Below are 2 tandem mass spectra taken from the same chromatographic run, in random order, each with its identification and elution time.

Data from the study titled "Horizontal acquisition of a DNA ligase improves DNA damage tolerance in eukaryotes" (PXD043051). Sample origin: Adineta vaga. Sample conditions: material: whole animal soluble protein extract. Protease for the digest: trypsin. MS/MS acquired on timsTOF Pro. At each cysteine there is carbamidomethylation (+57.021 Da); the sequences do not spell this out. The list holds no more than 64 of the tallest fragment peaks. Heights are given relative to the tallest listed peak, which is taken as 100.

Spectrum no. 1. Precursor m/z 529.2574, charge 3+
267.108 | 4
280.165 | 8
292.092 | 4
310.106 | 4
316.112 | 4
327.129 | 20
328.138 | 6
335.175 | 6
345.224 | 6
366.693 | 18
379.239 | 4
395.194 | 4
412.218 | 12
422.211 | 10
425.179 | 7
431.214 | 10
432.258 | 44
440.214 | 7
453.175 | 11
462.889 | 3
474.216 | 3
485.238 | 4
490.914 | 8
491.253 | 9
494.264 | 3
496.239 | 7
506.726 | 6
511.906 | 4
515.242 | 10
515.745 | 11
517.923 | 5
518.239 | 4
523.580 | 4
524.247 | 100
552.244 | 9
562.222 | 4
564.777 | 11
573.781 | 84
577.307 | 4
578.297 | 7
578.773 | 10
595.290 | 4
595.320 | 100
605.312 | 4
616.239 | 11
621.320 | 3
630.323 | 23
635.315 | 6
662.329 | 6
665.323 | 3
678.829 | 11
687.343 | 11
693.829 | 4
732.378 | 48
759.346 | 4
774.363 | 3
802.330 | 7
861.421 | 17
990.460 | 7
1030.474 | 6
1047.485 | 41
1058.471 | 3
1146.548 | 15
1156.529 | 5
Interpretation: DPNIVGEEHYSVAR 99%
Assigned peaks:
267.108 | 4 EH internal
280.165 | 8 none
292.092 | 4 none
310.106 | 4 b3-NH3
316.112 | 4 GEE internal
327.129 | 20 b3
328.138 | 6 none
335.175 | 6 none
345.224 | 6 y3
366.693 | 18 y6++
379.239 | 4 none
395.194 | 4 none
412.218 | 12 a4
422.211 | 10 none
425.179 | 7 none
431.214 | 10 y7++
432.258 | 44 y4
440.214 | 7 b4
453.175 | 11 GEEH internal
462.889 | 3 none
474.216 | 3 none
485.238 | 4 none
490.914 | 8 y13+++
491.253 | 9 none
494.264 | 3 none
496.239 | 7 none
506.726 | 6 none
511.906 | 4 none
515.242 | 10 y9-H2O++
515.745 | 11 y9-H2O++ isotope
517.923 | 5 none
518.239 | 4 none
523.580 | 4 p-NH3+++
524.247 | 100 y9++
552.244 | 9 none
562.222 | 4 none
564.777 | 11 y10-H2O++
573.781 | 84 y10++
577.307 | 4 y5-H2O
578.297 | 7 b6-H2O
578.773 | 10 none
595.290 | 4 none
595.320 | 100 y5
605.312 | 4 none
616.239 | 11 none
621.320 | 3 y11-H2O++
630.323 | 23 y11++
635.315 | 6 none
662.329 | 6 none
665.323 | 3 none
678.829 | 11 y12-NH3++
687.343 | 11 y12++
693.829 | 4 none
732.378 | 48 y6
759.346 | 4 none
774.363 | 3 none
802.330 | 7 none
861.421 | 17 y7
990.460 | 7 y8
1030.474 | 6 none
1047.485 | 41 y9
1058.471 | 3 none
1146.548 | 15 y10
1156.529 | 5 none
tR = 49.6 min

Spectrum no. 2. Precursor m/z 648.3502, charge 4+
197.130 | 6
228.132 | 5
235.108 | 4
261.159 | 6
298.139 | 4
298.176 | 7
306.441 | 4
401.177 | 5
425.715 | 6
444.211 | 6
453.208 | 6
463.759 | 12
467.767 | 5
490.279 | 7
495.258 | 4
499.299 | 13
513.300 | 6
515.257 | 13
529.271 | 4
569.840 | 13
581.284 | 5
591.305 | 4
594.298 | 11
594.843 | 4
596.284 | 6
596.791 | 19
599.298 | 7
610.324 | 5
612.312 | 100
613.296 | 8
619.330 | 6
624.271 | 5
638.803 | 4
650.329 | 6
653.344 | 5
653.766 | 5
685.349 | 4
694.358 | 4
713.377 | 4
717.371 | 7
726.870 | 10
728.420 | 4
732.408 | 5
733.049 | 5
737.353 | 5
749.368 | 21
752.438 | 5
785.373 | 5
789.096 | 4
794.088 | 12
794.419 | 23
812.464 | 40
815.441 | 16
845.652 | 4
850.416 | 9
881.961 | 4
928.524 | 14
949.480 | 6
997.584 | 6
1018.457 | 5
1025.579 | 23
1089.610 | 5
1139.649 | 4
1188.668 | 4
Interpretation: PISVFREPVIFIGADVTHPPAGDR 99%
Assigned peaks:
197.130 | 6 PV internal
228.132 | 5 none
235.108 | 4 none
261.159 | 6 IF internal
298.139 | 4 none
298.176 | 7 b3
306.441 | 4 none
401.177 | 5 y4-NH3
425.715 | 6 y8++
444.211 | 6 none
453.208 | 6 DVTH internal
463.759 | 12 b8++
467.767 | 5 none
490.279 | 7 SVFR internal
495.258 | 4 none
499.299 | 13 none
513.300 | 6 b9++
515.257 | 13 y5
529.271 | 4 none
569.840 | 13 b10++
581.284 | 5 none
591.305 | 4 none
594.298 | 11 y6-H2O
594.843 | 4 none
596.284 | 6 none
596.791 | 19 y12++
599.298 | 7 none
610.324 | 5 none
612.312 | 100 y6
613.296 | 8 none
619.330 | 6 none
624.271 | 5 none
638.803 | 4 none
650.329 | 6 none
653.344 | 5 none
653.766 | 5 none
685.349 | 4 none
694.358 | 4 none
713.377 | 4 none
717.371 | 7 none
726.870 | 10 y14++
728.420 | 4 b13++
732.408 | 5 none
733.049 | 5 none
737.353 | 5 none
749.368 | 21 y7
752.438 | 5 none
785.373 | 5 none
789.096 | 4 none
794.088 | 12 y22+++
794.419 | 23 y22+++ isotope
812.464 | 40 b15-H2O++
815.441 | 16 none
845.652 | 4 none
850.416 | 9 y8
881.961 | 4 none
928.524 | 14 none
949.480 | 6 y9
997.584 | 6 a9
1018.457 | 5 none
1025.579 | 23 b9
1089.610 | 5 none
1139.649 | 4 none
1188.668 | 4 none
tR = 74.5 min